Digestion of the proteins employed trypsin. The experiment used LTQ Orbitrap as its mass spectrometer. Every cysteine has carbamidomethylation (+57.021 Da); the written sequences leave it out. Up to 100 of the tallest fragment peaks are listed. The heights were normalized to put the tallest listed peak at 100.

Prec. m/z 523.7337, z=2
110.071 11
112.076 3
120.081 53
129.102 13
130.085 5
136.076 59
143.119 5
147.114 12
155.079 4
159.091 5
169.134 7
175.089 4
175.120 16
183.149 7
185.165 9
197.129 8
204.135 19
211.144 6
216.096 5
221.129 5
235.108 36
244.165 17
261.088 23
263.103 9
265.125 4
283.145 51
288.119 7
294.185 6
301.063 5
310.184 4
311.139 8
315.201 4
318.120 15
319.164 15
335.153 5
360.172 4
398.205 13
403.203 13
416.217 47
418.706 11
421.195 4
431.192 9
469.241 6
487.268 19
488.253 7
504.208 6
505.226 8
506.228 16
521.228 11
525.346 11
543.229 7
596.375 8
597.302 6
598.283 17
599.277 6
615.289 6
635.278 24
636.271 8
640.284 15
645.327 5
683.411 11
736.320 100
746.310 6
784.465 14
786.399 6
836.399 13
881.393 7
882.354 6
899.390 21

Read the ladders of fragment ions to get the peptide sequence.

Since the precursor at m/z 523.7337 has charge 2+, its neutral mass is 1045.453 Da.

Stepping through the y ions from the C-terminus, beginning from water plus a proton (19.018):
y1 175.120: +156.102 = R
y2 335.153: +160.033 = C(+57.02)
y3 521.228: +186.075 = W
y4 635.278: +114.050 = N
y5 736.320: +101.042 = T
y6 899.390: +163.070 = Y
The whole peptide (MH+) lies 147.07 above the last y ion, matching F

Calculated mass 1045.444 Da; matched peptide FYTNWCR.

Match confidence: fairly confident
What each peak is: imm. F 120.081, imm. Y 136.076, imm. W 159.091, y1 175.120, a2 283.145, b2 311.139, y2-NH3 318.120, y2 335.153, y3-NH3 504.208, y3 521.228, y4 635.278, y5 736.320, y6-NH3 882.354, y6 899.390